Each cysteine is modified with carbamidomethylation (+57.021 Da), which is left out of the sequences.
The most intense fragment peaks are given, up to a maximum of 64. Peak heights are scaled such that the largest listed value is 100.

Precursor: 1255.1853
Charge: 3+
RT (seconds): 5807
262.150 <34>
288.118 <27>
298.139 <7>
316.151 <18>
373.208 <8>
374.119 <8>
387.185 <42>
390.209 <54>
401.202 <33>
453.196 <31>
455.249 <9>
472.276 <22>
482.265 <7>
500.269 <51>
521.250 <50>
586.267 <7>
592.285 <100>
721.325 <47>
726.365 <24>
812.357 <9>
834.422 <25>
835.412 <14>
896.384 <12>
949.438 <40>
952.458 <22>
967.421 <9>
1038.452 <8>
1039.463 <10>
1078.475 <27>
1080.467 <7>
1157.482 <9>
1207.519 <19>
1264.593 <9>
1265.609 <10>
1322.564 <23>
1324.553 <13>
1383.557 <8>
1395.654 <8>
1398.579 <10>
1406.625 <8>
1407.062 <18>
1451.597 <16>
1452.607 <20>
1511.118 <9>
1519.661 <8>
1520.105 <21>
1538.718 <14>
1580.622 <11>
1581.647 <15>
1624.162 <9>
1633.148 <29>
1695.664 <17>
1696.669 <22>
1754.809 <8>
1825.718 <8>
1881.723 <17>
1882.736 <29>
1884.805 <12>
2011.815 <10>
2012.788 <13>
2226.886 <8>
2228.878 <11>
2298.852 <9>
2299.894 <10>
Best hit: VTDALPEPEPSGAMAASEEGEDEEDEEDLEAMQSR
ID confidence: 99%
Not ruled out: none
Mass error: -4.8 ppm
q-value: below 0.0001
Precursor neutral mass: 3762.534 Da
Peak assignments: 262.150: y_2, 288.118: internal TDA, 298.139: b_3-H2O, 316.151: b_3, 374.119: internal EDE, 387.185: b_4, 390.209: y_3, 401.202: internal TDAL, 453.196: internal PEPE, 472.276: a_5, 482.265: b_5-H2O, 500.269: b_5, 521.250: y_4, 592.285: y_5, 721.325: y_6, 726.365: b_7, 834.422: y_7, 949.438: y_8, 952.458: b_9, 1078.475: y_9, 1207.519: y_10, 1264.593: b_13, 1322.564: y_11, 1395.654: b_14, 1451.597: y_12, 1452.607: y_12 13C, 1580.622: y_13, 1624.162: y_30-NH3(2+), 1695.664: y_14, 1696.669: y_14 13C, 1881.723: y_16, 1882.736: y_16 13C

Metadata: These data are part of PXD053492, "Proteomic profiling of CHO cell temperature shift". The biological material was derived from Cricetulus griseus. Cells were lysed in RIPA buffer with sonication, then digested with trypsin by semi-automated SP3. Peptides were separated by nano C18 reversed-phase LC with a 150 min gradient and analysed by Orbitrap DDA (top 20 HCD) in positive mode. Cleavage enzyme: trypsin. Peptides were fragmented with HCD and the spectra were recorded on Orbitrap Eclipse.